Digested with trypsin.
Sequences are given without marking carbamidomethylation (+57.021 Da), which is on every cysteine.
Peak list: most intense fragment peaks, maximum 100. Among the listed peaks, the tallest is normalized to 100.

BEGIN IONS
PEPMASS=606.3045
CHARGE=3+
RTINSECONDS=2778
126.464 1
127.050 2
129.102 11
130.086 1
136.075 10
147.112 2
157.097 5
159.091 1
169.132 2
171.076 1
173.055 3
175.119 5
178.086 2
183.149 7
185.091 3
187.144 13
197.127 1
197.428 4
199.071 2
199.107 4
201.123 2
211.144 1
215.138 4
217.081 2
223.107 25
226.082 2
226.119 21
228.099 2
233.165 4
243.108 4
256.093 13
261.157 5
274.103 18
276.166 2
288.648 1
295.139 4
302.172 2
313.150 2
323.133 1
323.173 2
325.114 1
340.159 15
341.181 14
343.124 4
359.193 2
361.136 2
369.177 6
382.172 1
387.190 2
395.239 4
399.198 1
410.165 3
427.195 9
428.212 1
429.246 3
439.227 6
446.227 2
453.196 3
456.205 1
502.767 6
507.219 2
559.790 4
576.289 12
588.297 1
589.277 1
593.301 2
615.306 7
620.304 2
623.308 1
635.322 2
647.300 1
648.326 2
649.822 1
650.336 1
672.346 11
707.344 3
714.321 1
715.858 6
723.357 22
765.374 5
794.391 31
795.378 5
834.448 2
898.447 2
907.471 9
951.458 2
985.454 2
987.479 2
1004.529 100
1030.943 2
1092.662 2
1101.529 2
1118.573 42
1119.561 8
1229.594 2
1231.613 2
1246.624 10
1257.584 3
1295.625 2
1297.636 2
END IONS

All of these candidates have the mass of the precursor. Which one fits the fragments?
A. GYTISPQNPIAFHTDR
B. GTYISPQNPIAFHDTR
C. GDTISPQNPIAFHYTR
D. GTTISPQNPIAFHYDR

Answer: C (GDTISPQNPIAFHYTR). Matched b and y ions by option: 3 for A, 4 for B, 18 for C and 2 for D.

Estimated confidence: very strong, 99%
Annotation:
  136.08 imm(Y)
  157.10 internal SP-28
  173.06 b2
  175.12 y1
  183.15 internal PI-28
  185.09 internal SP
  187.14 internal TI-28
  197.13 internal TI-18
  199.07 internal DT-18
  201.12 internal IS
  211.14 internal PI
  215.14 internal TI
  217.08 internal DT
  226.12 internal PQ
  243.11 internal QN
  256.09 b3-18
  274.10 b3
  276.17 y2
  288.65 y4^2
  295.14 internal SPQ-18
  302.17 internal TIS
  313.15 internal SPQ
  340.16 internal PQN
  359.19 a4
  369.18 b4-18
  387.19 b4
  427.20 internal SPQN
  429.25 internal PIAF
  439.23 y3
  456.21 b5-18
  502.77 y8^2
  559.79 y9^2
  576.29 y4
  615.31 y10-17^2
  672.35 y11^2
  707.34 y12-17^2
  715.86 y12^2
  723.36 y5
  794.39 y6
  907.47 y7
  1004.53 y8
  1118.57 y9
  1229.59 y10-17
  1246.62 y10